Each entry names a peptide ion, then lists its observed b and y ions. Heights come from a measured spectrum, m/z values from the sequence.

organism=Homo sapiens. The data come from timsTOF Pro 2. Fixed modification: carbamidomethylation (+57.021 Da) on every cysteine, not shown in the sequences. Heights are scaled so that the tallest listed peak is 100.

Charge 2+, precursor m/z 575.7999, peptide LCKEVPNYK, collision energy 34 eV
274.122 39 b2
310.176 40 y2
402.217 34 b3
424.219 25 y3
521.272 80 y4
531.260 56 b4
620.340 32 y5
630.328 23 b5
727.381 26 b6
749.383 100 y6
841.424 31 b7
877.478 100 y7
1037.508 30 y8

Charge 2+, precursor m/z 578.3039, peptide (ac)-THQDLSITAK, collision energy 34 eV
319.198 88 y3
432.282 96 y4
519.314 34 y5
524.210 71 b4
632.398 72 y6
637.294 82 b5
724.326 39 b6
747.425 88 y7
837.410 43 b7
875.483 80 y8
938.458 100 b8
1009.495 20 b9

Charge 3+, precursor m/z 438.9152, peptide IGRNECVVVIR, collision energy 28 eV
288.203 38 y2
387.271 67 y3
441.257 33 b4
486.340 37 y4
570.299 65 b5
572.816 41 y9++
585.408 71 y5
601.327 100 y10++
730.330 53 b6
745.439 30 y6
829.398 14 b7
874.482 29 y7
928.467 23 b8
988.524 40 y8
1027.535 40 b9

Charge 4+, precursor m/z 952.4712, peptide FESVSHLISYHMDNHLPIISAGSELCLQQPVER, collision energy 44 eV
500.283 73 y4
515.261 100 y8++
550.251 46 b5
628.341 36 y5
687.310 45 b6
708.351 51 y12++
756.400 29 y6
869.484 36 y7
948.996 48 y17++
1004.473 48 b17++
1029.515 45 y8
1061.015 43 b18++
1117.557 33 b19++
1142.599 12 y9
1161.073 21 b20++
1188.602 51 y21++
1196.591 31 b21++
1225.102 13 b22++
1268.618 20 b23++
1271.641 42 y10
1333.139 32 b24++
1389.681 33 b25++
1415.695 11 y12
1469.697 25 b26++
1486.732 33 y13

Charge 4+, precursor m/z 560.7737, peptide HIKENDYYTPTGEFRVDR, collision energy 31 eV
251.150 26 b2
346.696 40 y5++
369.182 39 b6++
450.714 46 b7++
490.251 40 y8++
508.288 31 b4
532.246 5 b8++
538.778 67 y9++
582.770 44 b9++
589.302 37 y10++
622.331 36 b5
670.833 100 y11++
692.384 17 y5
737.358 34 b6
752.365 35 y12++
809.878 26 y13++
866.900 38 y14++
900.421 26 b7
979.496 29 y8
1076.548 28 y9

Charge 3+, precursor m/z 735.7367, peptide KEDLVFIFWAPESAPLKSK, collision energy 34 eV
362.240 17 y3
423.242 22 b7++
478.774 58 y9++
486.256 19 b4
496.776 20 b8++
514.293 28 y10++
572.377 39 y5
585.324 38 b5
589.816 20 b9++
607.332 26 y11++
625.334 35 b10++
643.414 21 y6
680.867 31 y12++
730.446 17 y7
732.393 31 b6
781.898 31 b13++
845.477 23 b7
859.488 18 y8
860.477 20 y15++
922.485 17 b16++
956.541 100 y9
974.533 21 y17++
992.545 19 b8
1027.578 37 y10
1039.054 19 y18++
1178.625 16 b9
1213.658 10 y11
1249.662 27 b10
1360.726 11 y12

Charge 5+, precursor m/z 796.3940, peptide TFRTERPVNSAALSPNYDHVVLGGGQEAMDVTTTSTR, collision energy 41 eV
276.167 19 y2
283.151 3 y5++
363.199 30 y3
405.224 33 b3
464.246 22 y4
565.294 38 y5
606.282 46 y11++
630.328 22 b11++
665.847 26 b12++
666.342 100 y6
722.389 43 b13++
727.333 12 y14++
765.410 33 y7
765.905 49 b14++
871.453 19 b16++
880.437 36 y8
952.984 38 b17++
1010.498 48 b18++
1011.478 48 y9
1079.027 30 b19++
1082.515 3 y10
1128.561 23 b20++
1178.096 4 b21++
1211.557 19 y11

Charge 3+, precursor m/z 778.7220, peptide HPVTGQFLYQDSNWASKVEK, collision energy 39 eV
235.119 40 b2
334.187 72 b3
375.224 49 y3
384.195 78 b7++
424.237 75 y7++
440.737 43 b8++
582.288 7 y10++
590.351 55 y5
620.315 46 b6
643.812 69 b11++
646.318 100 y11++
661.388 34 y6
687.328 38 b12++
767.383 92 b7
847.467 37 y7
880.468 33 b8
950.465 37 y16++
961.510 31 y8
1000.989 33 y17++
1043.531 21 b9
1048.542 32 y9
1050.523 38 y18++
1099.050 54 y19++
1163.569 44 y10
1171.589 23 b10
1286.616 23 b11
1291.628 24 y11
1454.691 32 y12

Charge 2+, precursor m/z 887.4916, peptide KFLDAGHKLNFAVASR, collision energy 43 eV
504.282 45 b4
575.319 52 b5
769.399 39 b7
877.489 39 y8
897.494 53 b8
1005.584 26 y9
1124.621 82 b10
1142.643 17 y10
1199.664 62 y11
1270.702 100 y12
1385.728 7 y13
1599.864 43 b15

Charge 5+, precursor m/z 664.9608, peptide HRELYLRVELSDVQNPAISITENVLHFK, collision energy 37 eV
294.181 33 y2
350.182 36 b5++
431.240 26 y3
534.309 38 b8++
536.294 25 b4
544.324 13 y4
594.325 74 y10++
643.393 35 y5
655.372 44 b10++
734.912 27 y13++
756.402 100 b12++
757.436 28 y6
791.933 19 y14++
805.936 65 b13++
855.962 39 y15++
869.965 35 b14++
886.478 31 y7
926.987 36 b15++
987.526 42 y8
1011.032 22 b17++
1100.610 13 y9
1187.642 16 y10
1282.677 17 b22++
1300.726 13 y11

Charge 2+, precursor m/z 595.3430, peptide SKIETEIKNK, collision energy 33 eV
261.156 11 y2
329.218 72 b3
389.251 32 y3
502.335 65 y4
631.377 100 y5
688.351 63 b6
732.425 100 y6
801.435 79 b7
861.468 70 y7
929.530 63 b8
974.552 59 y8